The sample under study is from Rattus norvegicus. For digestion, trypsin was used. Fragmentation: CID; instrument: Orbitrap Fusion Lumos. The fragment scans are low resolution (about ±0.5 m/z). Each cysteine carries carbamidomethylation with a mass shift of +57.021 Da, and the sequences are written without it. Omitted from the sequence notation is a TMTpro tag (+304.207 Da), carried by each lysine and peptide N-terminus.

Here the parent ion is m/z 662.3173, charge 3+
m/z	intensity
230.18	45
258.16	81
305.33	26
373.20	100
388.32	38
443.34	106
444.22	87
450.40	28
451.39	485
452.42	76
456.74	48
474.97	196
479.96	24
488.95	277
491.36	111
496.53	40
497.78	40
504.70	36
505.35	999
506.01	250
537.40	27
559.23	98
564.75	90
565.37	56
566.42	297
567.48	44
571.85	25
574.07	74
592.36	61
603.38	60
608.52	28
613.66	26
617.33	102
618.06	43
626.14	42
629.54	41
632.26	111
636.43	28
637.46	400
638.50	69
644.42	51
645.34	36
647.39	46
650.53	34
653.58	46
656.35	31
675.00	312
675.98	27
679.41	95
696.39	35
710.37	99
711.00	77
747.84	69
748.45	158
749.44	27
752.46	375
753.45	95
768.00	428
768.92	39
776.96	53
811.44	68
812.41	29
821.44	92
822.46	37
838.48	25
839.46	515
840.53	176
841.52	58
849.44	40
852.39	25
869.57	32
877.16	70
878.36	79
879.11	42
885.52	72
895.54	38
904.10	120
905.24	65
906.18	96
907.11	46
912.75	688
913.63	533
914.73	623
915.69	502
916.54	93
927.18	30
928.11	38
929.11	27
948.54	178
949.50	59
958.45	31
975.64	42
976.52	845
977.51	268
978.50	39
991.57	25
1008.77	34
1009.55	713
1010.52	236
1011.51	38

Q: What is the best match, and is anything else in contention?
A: GETSCHPCDADK, 0.99

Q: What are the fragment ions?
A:
451.39,y1
452.42,y1+i
488.95,b6^2
491.36,b2
505.35,y6^2
566.42,y2
567.48,y2+i
592.36,b3
617.33,b8^2
637.46,y3
638.50,y3+i
675.00,b9^2
679.41,b4
710.37,b10^2
752.46,y4
753.45,y4+i
768.00,b11^2
821.44,b5-H2O
822.46,b5-H2O+i
839.46,b5
840.53,b5+i
976.52,b6
977.51,b6+i
1009.55,y6
1010.52,y6+i

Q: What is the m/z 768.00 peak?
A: The m/z 768.00 peak is b11^2, meaning the first 11 residues (GETSCHPCDAD), charge 2+.

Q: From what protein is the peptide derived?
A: Endosome-lysosome associated apoptosis and autophagy regulator 1 (Elapor1, F1MAB2), residues 304 to 315; it is shared, with other genes numbering 1.